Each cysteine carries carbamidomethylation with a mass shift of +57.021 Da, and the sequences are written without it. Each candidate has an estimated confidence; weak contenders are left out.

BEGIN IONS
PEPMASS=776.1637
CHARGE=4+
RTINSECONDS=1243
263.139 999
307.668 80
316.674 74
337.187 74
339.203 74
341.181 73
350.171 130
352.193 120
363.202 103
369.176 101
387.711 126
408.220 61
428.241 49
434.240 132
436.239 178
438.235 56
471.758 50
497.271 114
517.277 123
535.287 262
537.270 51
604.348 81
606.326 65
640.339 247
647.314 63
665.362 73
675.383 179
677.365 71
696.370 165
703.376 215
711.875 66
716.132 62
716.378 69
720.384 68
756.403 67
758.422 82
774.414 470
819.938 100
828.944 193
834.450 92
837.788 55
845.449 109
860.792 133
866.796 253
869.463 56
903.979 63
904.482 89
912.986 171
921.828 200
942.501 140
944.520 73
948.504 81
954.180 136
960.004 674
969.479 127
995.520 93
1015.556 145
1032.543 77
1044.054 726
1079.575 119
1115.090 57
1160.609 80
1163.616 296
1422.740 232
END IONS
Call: VAAPPPAATPAAPAPAAEKPVEKPGHQVTSPF
Conf.: 0.90
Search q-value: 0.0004
Observed mass: 3100.626 Da
Order taken from the database: V1-A3, P5-A7, P15-K19, P20-K23, P24-T29, P31-F32
Marked peaks: y(2) at 263.139, y(3) at 350.171, y(9) at 969.479, y(13) at 1422.740, y(13)^2+ at 711.875, y(18)^2+ at 960.004, y(18)^3+ at 640.339, y(19)^2+ at 995.520, y(20)^2+ at 1044.054, y(20)^3+ at 696.370, y(21)^2+ at 1079.575, y(22)^2+ at 1115.090, y(23)^2+ at 1163.616, y(28)^3+ at 921.828, y(29)^3+ at 954.180, b(4) at 339.203, b(7) at 604.348, b(8) at 675.383, b(11) at 944.520, b(12) at 1015.556, b(9)-18 at 758.422, internal-AAPP at 337.187, internal-PAAT at 341.181, internal-APPP at 363.202, internal-PAAE at 369.176, internal-PPPAA at 434.240, internal-PPAAT at 438.235, internal-PAAEK at 497.271, internal-PPPAAT at 535.287, internal-PAPAAE at 537.270

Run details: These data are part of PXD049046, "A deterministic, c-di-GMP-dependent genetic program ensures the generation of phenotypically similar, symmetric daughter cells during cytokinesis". Organism: Myxococcus xanthus. The sample was digested using trypsin. Fragmentation: HCD; instrument: Orbitrap Exploris 480.